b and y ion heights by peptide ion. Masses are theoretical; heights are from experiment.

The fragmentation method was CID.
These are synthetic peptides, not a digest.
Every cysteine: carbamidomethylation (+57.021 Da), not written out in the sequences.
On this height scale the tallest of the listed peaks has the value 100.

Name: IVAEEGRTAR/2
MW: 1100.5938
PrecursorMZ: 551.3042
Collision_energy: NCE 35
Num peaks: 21
175.12 15 y1
213.16 17 b2
246.16 4 y2
280.67 23 y5^2
284.20 7 b3
345.19 39 y6^2
347.20 13 y3
409.71 5 y7^2
413.24 4 b4
445.23 31 y8^2
464.25 1 b9^2
494.76 14 y9^2
503.30 45 y4
542.28 100 b5
560.33 10 y5
689.37 6 y6
755.40 8 b7
818.41 3 y7
856.45 5 b8
889.45 13 y8
927.49 33 b9

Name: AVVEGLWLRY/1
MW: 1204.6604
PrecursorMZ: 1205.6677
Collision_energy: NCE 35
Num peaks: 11
451.27 1 y3
456.25 2 b5
569.33 6 b6
637.35 4 y4
750.43 2 y5
755.41 10 b7
807.45 100 y6
868.49 7 b8
936.49 2 y7
1024.59 35 b9
1035.56 3 y8

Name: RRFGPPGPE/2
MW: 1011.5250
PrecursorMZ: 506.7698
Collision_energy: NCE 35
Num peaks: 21
148.06 1 y1
245.11 89 y2
259.15 5 b4^2
302.13 14 y3
307.68 8 b5^2
313.21 18 b2
356.21 13 b6^2
384.72 43 b7^2
399.19 53 y4
428.72 8 y8^2
433.24 66 b8^2
460.28 23 b3
496.24 100 y5
517.30 14 b4
553.26 30 y6
614.35 6 b5
700.33 18 y7
711.40 4 b6
768.43 5 b7
856.43 10 y8
865.48 5 b8

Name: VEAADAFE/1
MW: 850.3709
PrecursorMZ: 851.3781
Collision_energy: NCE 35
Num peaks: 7
295.13 7 y2
300.16 3 b3
486.22 2 b5
552.23 16 y5
557.26 44 b6
704.33 100 b7
752.31 13 y7

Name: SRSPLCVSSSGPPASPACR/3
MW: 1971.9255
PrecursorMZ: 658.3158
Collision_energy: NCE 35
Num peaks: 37
252.12 1 y4^2
335.15 1 y2
379.68 5 y7^2
400.71 4 b7^2
428.23 100 b4
444.22 5 b8^2
456.72 12 y9^2
487.74 3 b9^2
500.24 5 y10^2
503.24 16 y4
531.26 7 b10^2
541.31 12 b5
543.75 6 y11^2
559.77 32 b11^2
587.27 11 y12^2
590.27 19 y5
608.29 13 b12^2
636.80 5 y13^2
692.34 12 b14^2
701.34 3 b6
716.82 2 y14^2
735.85 18 b15^2
758.36 16 y7
800.41 7 b7
819.90 2 b17^2
821.89 1 y16^2
855.41 42 y8
865.40 3 y17^2
887.44 6 b8
899.91 3 b18^2
912.44 12 y9
974.47 4 b9
999.47 4 y10
1061.50 10 b10
1086.50 2 y11
1118.53 33 b11
1173.53 3 y12

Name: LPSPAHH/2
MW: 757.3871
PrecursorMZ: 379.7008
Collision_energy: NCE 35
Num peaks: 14
156.08 14 y1
211.14 14 b2
231.12 3 y4^2
274.63 25 y5^2
293.14 2 y2
298.18 11 b3
302.17 21 b6^2
323.16 100 y6^2
364.17 5 y3
395.23 4 b4
461.23 21 y4
548.26 45 y5
603.32 14 b6
645.31 9 y6

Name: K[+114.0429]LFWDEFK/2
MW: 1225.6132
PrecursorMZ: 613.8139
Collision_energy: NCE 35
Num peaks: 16
294.18 15 y2
345.19 3 b4^2
356.23 32 b2
362.67 21 y5^2
423.22 19 y3
467.23 2 b6^2
503.30 35 b3
538.25 21 y4
540.76 1 b7^2
689.38 12 b4
724.33 47 y5
804.40 20 b5
871.40 100 y6
933.45 17 b6
984.48 7 y7
1080.51 19 b7

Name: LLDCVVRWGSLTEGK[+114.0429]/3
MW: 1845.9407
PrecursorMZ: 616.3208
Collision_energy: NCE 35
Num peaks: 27
227.18 6 b2
261.16 3 y1
318.18 6 y2
342.20 2 b3
428.74 7 b7^2
447.22 2 y3
502.23 1 b4
521.78 4 b8^2
548.27 9 y4
550.29 6 b9^2
574.30 8 y9^2
593.81 6 b10^2
601.30 3 b5
623.83 1 y10^2
650.35 4 b11^2
661.35 3 y5
673.36 4 y11^2
700.37 6 b6
748.38 5 y6
753.38 5 y12^2
765.39 2 b13^2
793.90 2 b14^2
805.41 3 y7
810.89 100 y13^2
856.47 2 b7
867.44 13 y14^2
991.48 3 y8

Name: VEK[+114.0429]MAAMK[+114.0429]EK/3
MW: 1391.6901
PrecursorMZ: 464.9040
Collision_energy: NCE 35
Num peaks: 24
147.11 6 y1
229.12 21 b2
259.65 4 y3^2
276.16 26 y2
301.65 4 b4^2
325.17 28 y4^2
337.17 10 b5^2
360.69 22 y5^2
372.69 27 b6^2
396.21 10 y6^2
438.21 14 b7^2
471.26 6 b3
518.29 100 y3
559.28 31 b8^2
582.80 80 y8^2
602.30 8 b4
623.80 14 b9^2
647.32 19 y9^2
649.33 52 y4
673.33 17 b5
720.37 23 y5
744.37 24 b6
791.41 7 y6
875.41 3 b7

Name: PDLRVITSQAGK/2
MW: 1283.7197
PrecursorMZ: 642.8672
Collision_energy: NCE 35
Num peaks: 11
204.13 2 y2
275.17 1 y3
482.27 1 b4
490.26 1 y5
536.83 100 y10^2
541.30 2 b10^2
591.31 2 y6
694.42 2 b6
1010.56 2 b9
1081.60 3 b10
1138.62 2 b11

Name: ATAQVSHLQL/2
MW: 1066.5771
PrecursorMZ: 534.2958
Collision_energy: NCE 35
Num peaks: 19
173.09 3 b2
244.13 22 b3
260.16 6 y2
372.19 5 b4
373.24 4 y3
404.72 3 b8^2
448.25 8 y8^2
468.75 100 b9^2
471.26 19 b5
498.78 7 y9^2
510.30 7 y4
558.29 4 b6
597.34 17 y5
695.35 7 b7
696.40 8 y6
808.43 32 b8
824.46 13 y7
895.50 8 y8
936.49 10 b9

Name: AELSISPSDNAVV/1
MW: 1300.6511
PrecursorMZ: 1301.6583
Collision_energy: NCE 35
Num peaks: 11
601.32 3 b6
701.35 100 y7
788.38 81 y8
900.43 7 b9
901.46 11 y9
988.49 13 y10
1014.47 8 b10
1085.51 67 b11
1101.58 27 y11
1184.58 100 b12
1230.62 3 y12

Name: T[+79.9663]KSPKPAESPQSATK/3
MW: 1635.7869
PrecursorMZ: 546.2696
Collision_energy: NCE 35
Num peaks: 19
316.17 4 y6^2
359.69 3 y7^2
397.15 1 b3
406.23 1 y4
503.73 4 b9^2
508.26 100 y10^2
534.29 4 y5
572.30 3 y11^2
620.83 32 y12^2
622.30 2 b5
631.34 5 y6
664.35 46 y13^2
695.32 2 b13^2
718.37 6 y7
719.35 2 b6
728.39 1 y14^2
745.85 1 b14^2
847.42 1 y8
1015.51 3 y10